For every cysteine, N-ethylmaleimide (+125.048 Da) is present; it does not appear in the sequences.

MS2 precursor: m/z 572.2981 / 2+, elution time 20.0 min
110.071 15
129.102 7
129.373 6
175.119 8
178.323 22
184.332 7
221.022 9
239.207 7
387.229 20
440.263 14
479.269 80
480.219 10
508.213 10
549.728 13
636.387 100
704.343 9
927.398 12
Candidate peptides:
1) ADPSHPVPPAR: 99%
Chemical formula: C50H78N16O15; Theoretical neutral mass: 1142.5833 Da; Explained intensity: 76%; Cleavages seen: 5 of 10; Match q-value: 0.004; Precursor neutral mass: 1142.582 Da; Order not fixed by the main ion series: A1-D2, P3-S4, P6-V7, P8-A10
Explained peaks:
* 175.119 = y1+
* 440.263 = y4+
* 636.387 = y6+
* 387.229 = y7++
* 479.269 = y9++
* 508.213 = b5+
* 704.343 = b7+
* 480.219 = a5+
* 110.071 = imm H

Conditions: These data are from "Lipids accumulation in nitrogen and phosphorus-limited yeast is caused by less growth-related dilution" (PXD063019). Species listed for the study: Yarrowia lipolytica and Rhodotorula toruloides. Sample conditions: strain: IFO0880; material: cells; method: label-free data-dependent acquisition, Orbitrap Fusion Lumos. The protease here was trypsin. The method of fragmentation was HCD.